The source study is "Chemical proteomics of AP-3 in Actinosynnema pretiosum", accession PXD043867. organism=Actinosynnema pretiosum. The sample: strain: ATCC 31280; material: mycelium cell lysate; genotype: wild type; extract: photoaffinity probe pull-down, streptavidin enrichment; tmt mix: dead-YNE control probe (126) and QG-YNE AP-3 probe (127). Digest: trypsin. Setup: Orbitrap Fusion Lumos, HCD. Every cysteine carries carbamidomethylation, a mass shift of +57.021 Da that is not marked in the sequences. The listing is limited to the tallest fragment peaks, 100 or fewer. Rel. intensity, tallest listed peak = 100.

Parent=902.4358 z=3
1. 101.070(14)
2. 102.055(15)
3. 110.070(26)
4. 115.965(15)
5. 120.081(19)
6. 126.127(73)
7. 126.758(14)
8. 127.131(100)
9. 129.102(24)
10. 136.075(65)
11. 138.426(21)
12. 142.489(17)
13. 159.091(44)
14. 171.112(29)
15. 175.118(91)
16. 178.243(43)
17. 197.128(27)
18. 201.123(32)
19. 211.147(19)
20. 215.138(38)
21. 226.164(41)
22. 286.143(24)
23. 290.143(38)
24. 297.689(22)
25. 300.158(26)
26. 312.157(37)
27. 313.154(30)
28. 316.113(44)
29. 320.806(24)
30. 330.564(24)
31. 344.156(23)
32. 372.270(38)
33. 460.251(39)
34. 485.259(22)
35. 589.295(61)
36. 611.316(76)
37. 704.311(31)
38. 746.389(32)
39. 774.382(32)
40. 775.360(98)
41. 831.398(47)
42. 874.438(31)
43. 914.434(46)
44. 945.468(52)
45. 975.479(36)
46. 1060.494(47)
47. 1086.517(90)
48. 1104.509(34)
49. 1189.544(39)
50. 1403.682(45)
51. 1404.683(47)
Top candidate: REPEVYGTATLADIEDAVADEVADR (high, 99%)
PTMs: none; Elemental formula: C114H181N31O45; Monoisotopic mass: 2704.2828 Da; Error: +1.0 ppm; Explained intensity: 62%; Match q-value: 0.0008; Protein: 3-dehydroquinate dehydratase (aroQ, A0A1U9Y7R7); Protein positions: 21-45; Protein's organism: Actinosynnema pretiosum; Neutral mass: 2704.286 Da; Order not shown by the fragments: R1-V5, T8-D13, V22-A23
Peaks accounted for:
775.360	y7
175.118	y1
1086.517	b10-18
611.316	b5
136.075	imm(Y)
589.295	y5
945.468	y9
1060.494	y10
831.398	b7
1404.683	b13 isotope
914.434	b8-18
1403.682	b13
316.113	internal EDA
1189.544	y11
460.251	y4
215.138	internal TL
290.143	y2
774.382	b6
746.389	a6
704.311	y6
874.438	y8
171.112	internal AV
197.128	internal TL-18
300.158	internal LAD
286.143	y5-18^2
344.156	y3-17
102.055	imm(E)